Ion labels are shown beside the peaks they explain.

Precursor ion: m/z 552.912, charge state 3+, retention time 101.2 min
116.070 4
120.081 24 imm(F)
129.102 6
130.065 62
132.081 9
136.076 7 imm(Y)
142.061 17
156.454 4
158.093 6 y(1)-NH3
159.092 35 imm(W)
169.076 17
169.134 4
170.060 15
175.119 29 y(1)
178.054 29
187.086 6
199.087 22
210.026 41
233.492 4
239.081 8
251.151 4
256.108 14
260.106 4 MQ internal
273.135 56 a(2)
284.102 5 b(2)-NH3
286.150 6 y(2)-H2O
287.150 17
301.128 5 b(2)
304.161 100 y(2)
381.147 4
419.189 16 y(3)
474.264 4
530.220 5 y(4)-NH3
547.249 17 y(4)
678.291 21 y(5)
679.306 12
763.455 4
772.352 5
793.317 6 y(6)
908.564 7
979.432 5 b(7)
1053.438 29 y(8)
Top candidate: NWFRPYDMQDER (very high)
Modifications: none
Theoretical neutral mass: 1655.7151 Da
Share of listed intensity explained: 54%
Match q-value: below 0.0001
Residues whose order the peaks leave open: N1-W2, F3-R4, P5-Y6

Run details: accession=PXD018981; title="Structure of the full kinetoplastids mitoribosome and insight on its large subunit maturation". The study's record names Leishmania tarentolae and Trypanosoma cruzi cruzi. Proteolytic enzyme: trypsin. Instrument = Q Exactive.